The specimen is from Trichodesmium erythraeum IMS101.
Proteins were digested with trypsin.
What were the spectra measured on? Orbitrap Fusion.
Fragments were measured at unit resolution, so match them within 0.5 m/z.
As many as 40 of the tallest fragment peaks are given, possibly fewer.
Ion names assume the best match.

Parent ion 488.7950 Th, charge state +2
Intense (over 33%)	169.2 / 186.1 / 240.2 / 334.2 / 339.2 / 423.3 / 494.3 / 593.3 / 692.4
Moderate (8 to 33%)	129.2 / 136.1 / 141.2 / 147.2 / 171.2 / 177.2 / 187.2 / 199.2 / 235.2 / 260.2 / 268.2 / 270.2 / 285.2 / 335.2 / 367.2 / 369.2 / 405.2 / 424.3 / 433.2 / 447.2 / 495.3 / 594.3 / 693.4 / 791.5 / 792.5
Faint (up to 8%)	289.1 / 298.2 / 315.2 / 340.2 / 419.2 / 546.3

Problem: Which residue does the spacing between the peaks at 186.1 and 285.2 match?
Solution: The residue matching the gap of 99.1 is valine (V), residue mass 99.1.

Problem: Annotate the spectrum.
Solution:
129.2 → y1-H2O
136.1 → Y immonium
147.2 → y1
169.2 → b2-NH3
186.1 → b2
260.2 → y2
268.2 → b3-NH3
285.2 → b3
367.2 → b4-NH3
405.2 → y3-H2O
423.3 → y3
424.3 → y3 M+1
494.3 → y4
495.3 → y4 M+1
593.3 → y5
594.3 → y5 M+1
692.4 → y6
693.4 → y6 M+1
791.5 → y7
792.5 → y7 M+1

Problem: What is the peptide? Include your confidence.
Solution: ANVVVAYLK (high)

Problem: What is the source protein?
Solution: OmpA/MotB (Tery_3734, Q10Y84), residues 254 to 262.

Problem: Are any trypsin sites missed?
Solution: No site was missed.

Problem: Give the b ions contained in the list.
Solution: b2 and b3.